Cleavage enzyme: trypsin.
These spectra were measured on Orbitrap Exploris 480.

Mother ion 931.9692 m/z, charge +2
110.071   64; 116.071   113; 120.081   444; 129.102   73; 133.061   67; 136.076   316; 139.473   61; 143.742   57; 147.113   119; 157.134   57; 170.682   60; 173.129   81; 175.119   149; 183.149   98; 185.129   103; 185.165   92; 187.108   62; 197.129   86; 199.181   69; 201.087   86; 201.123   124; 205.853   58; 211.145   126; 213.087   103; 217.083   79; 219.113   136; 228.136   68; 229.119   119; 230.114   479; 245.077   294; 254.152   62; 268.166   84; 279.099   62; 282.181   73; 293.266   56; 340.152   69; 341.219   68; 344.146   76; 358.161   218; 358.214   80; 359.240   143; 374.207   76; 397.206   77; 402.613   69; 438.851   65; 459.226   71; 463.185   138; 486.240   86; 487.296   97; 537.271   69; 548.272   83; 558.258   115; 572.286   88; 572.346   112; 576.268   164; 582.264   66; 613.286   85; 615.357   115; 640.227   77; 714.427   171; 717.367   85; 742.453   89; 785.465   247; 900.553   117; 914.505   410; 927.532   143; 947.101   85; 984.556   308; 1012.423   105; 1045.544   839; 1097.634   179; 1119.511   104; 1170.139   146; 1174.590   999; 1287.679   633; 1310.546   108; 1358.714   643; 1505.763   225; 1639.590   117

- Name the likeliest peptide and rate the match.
  * EDIFALEMEAVQQALR (prob. 99%)

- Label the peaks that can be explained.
  120.081: imm. F
157.134: int. AL-CO
175.119: y_1
185.129: int. AL
201.087: int. EA
201.123: int. DI-CO
217.083: a_2
219.113: int. FA
228.136: int. VQ
229.119: int. DI
245.077: b_2
340.152: b_3-H2O
358.161: b_3
359.240: y_3
487.296: y_4
548.272: a_5
558.258: b_5-H2O
576.268: b_5
615.357: y_5
714.427: y_6
785.465: y_7
914.505: y_8
1045.544: y_9
1174.590: y_10
1287.679: y_11
1358.714: y_12